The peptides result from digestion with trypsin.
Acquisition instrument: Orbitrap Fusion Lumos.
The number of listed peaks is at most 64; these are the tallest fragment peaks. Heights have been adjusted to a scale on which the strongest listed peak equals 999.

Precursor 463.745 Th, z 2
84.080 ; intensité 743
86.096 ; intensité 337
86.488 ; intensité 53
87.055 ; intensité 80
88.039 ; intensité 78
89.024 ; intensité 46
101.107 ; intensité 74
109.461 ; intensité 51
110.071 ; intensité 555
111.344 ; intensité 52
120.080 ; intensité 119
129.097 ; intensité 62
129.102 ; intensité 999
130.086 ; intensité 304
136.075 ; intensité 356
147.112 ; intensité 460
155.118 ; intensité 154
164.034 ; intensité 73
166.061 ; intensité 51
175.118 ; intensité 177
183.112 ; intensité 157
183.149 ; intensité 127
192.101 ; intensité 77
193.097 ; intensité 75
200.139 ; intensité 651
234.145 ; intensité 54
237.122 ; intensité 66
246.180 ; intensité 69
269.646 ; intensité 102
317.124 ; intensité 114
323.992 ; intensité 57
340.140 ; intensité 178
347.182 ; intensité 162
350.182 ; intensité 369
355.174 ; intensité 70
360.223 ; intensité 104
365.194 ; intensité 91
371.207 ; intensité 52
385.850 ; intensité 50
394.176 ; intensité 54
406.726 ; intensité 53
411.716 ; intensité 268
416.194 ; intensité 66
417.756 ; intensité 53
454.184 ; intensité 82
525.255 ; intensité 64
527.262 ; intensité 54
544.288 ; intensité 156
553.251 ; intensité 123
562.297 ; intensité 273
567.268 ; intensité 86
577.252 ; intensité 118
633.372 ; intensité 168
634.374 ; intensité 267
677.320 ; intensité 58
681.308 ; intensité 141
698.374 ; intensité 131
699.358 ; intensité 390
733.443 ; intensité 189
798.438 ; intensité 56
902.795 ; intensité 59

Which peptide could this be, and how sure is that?
NLHW(ox)NVK [90%]

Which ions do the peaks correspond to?
  129.102 y1-H2O
  84.080 immonium K-NH3
  200.139 a2
  110.071 immonium H
  147.112 y1
  699.358 y5
  350.182 y5²⁺
  86.096 immonium L/I
  130.086 y1-NH3
  562.297 y4
  347.182 b3-H2O
  544.288 y4-H2O
  681.308 b5
  553.251 int. HW(ox)NV
  360.223 y3
  365.194 b3
  567.268 b4
  454.184 int. HW(ox)N
  87.055 a1
  101.107 immonium K
  246.180 y2
  416.194 int. W(ox)NV
  406.726 y6²⁺

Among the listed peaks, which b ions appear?
b3, b4 and b5.